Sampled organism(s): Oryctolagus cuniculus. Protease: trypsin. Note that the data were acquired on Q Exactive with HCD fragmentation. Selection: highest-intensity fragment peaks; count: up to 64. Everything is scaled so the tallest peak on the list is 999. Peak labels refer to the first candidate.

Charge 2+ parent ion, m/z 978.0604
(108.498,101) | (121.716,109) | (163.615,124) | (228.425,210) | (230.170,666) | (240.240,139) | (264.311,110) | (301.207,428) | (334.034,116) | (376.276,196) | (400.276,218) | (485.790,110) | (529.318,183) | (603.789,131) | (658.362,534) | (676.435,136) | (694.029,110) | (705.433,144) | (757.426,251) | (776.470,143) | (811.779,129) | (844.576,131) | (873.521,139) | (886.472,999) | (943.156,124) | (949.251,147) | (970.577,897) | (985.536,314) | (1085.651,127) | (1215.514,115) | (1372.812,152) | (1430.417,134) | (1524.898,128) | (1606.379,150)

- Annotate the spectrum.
  376.276 is y1, 705.433 is y4, 776.470 is y5, 873.521 is y6, 970.577 is y7, 485.790 is y7++, 301.207 is b1, 400.276 is b2, 529.318 is b3, 658.362 is b4, 757.426 is b5, 886.472 is b6, 985.536 is b7, 230.170 is intact tag

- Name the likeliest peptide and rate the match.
  [TMT6plex]-AVEEVEVPPATVEK[TMT6plex] (almost certain, 99%)